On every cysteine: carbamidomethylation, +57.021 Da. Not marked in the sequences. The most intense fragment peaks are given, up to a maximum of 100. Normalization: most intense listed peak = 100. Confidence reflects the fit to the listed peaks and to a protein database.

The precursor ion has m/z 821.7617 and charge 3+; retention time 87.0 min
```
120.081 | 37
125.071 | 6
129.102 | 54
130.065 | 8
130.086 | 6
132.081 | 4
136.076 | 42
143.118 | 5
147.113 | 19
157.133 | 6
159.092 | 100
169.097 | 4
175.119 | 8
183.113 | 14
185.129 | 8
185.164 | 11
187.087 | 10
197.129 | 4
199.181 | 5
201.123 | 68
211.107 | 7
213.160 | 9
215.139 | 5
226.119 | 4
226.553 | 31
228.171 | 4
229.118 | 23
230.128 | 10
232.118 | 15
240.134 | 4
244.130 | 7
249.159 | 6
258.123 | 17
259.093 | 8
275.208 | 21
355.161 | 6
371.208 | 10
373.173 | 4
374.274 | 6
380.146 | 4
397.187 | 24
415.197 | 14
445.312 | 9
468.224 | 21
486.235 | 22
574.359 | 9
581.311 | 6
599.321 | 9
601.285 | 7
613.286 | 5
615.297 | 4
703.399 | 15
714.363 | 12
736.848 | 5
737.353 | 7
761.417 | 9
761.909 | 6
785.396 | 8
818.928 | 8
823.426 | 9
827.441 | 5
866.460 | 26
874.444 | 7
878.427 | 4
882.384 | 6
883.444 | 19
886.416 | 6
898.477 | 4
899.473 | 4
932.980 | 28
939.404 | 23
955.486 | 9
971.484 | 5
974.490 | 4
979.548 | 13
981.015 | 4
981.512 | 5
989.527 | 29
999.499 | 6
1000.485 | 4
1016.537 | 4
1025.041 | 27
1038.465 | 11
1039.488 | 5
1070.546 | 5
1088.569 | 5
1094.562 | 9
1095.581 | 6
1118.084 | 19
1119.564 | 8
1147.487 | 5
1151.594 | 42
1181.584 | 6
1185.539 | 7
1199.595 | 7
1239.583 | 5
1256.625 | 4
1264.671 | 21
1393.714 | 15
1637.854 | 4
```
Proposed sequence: EVWALVEDKEIGDLYEEAVKK [almost certain, 99%]
Chemical formula: C112H175N25O37 | Precursor mass error: +2.1 ppm | Intensity explained: 70% | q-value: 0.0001 | Protein's organism: Fervidobacterium pennivorans | Order not shown by the fragments: E1-V2
What each peak is: {"129.102": "y1-H2O", "130.086": "y1-NH3", "136.076": "immonium Y", "147.113": "y1", "157.133": "int. AL-CO", "159.092": "immonium W", "185.129": "int. AL", "185.164": "int. LV-CO", "201.123": "a2", "211.107": "b2-H2O", "213.160": "int. LV", "228.171": "int. VK", "229.118": "b2", "230.128": "int. WA-CO", "244.130": "int. DK", "258.123": "int. WA", "259.093": "int. EE", "275.208": "y2", "355.161": "int. EDK-H2O", "371.208": "int. WAL", "373.173": "int. EDK", "374.274": "y3", "397.187": "b3-H2O", "415.197": "b3", "445.312": "y4", "468.224": "b4-H2O", "486.235": "b4", "574.359": "y5", "581.311": "b5-H2O", "599.321": "b5", "703.399": "y6", "761.417": "y13^2+", "818.928": "y14^2+", "827.441": "b7", "866.460": "y7", "874.444": "y15-H2O^2+", "883.444": "y15^2+", "932.980": "y16^2+", "979.548": "y8", "981.015": "y17-NH3^2+", "981.512": "y17-NH3^2+ M+1", "989.527": "y17^2+", "1016.537": "y18-NH3^2+", "1025.041": "y18^2+", "1070.546": "b9", "1094.562": "y9", "1118.084": "y19^2+", "1151.594": "y10", "1181.584": "b10-H2O", "1199.595": "b10", "1264.671": "y11", "1393.714": "y12"}

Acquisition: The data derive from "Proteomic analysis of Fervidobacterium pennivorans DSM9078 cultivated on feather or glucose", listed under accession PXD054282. The sample analysed here came from Fervidobacterium pennivorans DSM 9078. Recorded for this sample: strain: DSM 9078; genome: CP003260. The peptides result from digestion with trypsin. Source instrument: Orbitrap Exploris 480.